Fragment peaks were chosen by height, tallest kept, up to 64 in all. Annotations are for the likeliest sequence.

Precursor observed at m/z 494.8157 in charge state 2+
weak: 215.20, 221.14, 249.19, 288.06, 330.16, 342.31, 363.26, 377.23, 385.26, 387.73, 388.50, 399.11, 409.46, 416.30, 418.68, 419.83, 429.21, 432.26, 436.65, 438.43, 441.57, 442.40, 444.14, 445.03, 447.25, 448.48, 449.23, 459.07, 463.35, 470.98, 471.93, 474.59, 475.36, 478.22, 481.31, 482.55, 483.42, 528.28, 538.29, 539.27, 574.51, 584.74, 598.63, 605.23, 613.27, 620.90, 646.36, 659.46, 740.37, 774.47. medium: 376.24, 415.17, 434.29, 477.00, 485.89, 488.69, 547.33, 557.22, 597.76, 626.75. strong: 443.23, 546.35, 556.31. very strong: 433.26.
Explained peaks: 376.24 y1, 433.26 y2, 546.35 y3, 659.46 y4, 774.47 y5, 215.20 b2, 330.16 b3, 443.23 b4, 556.31 b5, 613.27 b6, 538.29 b5-H2O, 415.17 y2-H2O or a4, 485.89 precursor-H2O^2+, 377.23 y1 isotope, 434.29 y2 isotope, 444.14 b4 isotope, 539.27 b5-H2O isotope, 547.33 y3 isotope, 557.22 b5 isotope
Hits:
1) ITDIIGK[TMT6plex] (0.99)
Modifications: a TMT 6/10/11-plex tag on K7 | Precursor mass error: +0.1 ppm | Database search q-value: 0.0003 | Residues whose order the peaks leave open: I1-T2

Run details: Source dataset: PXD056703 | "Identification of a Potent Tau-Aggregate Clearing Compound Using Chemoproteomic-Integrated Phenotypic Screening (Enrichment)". Sampled organism(s): Homo sapiens. Sample conditions: strain: SH-SY5Y; material: cell lysate; extract: streptavidin enrichment of probe-labelled proteins. Proteins were cut into peptides with trypsin. These are CID spectra acquired on Orbitrap Fusion Lumos. Fragment tolerance: 0.5 m/z.